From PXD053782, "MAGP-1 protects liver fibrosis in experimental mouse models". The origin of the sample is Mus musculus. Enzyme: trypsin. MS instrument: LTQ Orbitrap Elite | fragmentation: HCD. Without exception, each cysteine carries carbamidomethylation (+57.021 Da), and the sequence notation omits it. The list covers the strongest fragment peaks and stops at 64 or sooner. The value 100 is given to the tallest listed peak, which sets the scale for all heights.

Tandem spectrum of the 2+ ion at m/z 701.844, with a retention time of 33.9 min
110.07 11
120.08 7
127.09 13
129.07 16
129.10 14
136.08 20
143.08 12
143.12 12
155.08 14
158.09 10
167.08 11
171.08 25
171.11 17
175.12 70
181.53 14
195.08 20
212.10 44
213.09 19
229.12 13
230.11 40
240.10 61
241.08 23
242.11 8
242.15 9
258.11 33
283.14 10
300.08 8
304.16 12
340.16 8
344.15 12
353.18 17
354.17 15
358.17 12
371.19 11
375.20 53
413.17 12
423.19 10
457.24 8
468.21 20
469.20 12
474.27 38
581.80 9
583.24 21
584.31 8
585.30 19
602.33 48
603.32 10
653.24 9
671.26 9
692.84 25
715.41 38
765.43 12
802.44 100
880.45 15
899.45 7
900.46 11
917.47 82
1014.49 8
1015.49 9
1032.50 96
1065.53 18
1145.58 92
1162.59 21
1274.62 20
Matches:
* QELN[Deamidated]DSLQVAER | high
PTMs: deamidation on N4
Theoretical neutral mass: 1401.6736 Da
Share of listed intensity explained: 73%
Backbone bonds with an ion: 11 of 11
From protein: Clusterin (Clu, Q06890)
Protein's organism: Mus musculus
Residues the ladder does not order: none
Assignments: [(143.12, "internal VA-CO"), (158.09, "y1-NH3"), (171.11, "internal VA"), (175.12, "y1"), (229.12, "internal LN[Deamidated]"), (230.11, "a2"), (240.10, "b2-H2O"), (241.08, "b2-NH3"), (242.15, "internal LQ"), (258.11, "b2"), (304.16, "y2"), (344.15, "internal LN[Deamidated]D"), (353.18, "b3-H2O"), (354.17, "b3-NH3"), (358.17, "y3-NH3"), (371.19, "b3"), (375.20, "y3"), (457.24, "y4-NH3"), (468.21, "b4-H2O"), (469.20, "b4-NH3"), (474.27, "y4"), (583.24, "b5-H2O"), (584.31, "y5-H2O"), (585.30, "y5-NH3"), (602.33, "y5"), (671.26, "b6-NH3"), (692.84, "precursor-H2O 2+"), (715.41, "y6"), (802.44, "y7"), (899.45, "y8-H2O"), (917.47, "y8"), (1014.49, "y9-H2O"), (1015.49, "y9-H2O iso1"), (1032.50, "y9"), (1145.58, "y10"), (1274.62, "y11")]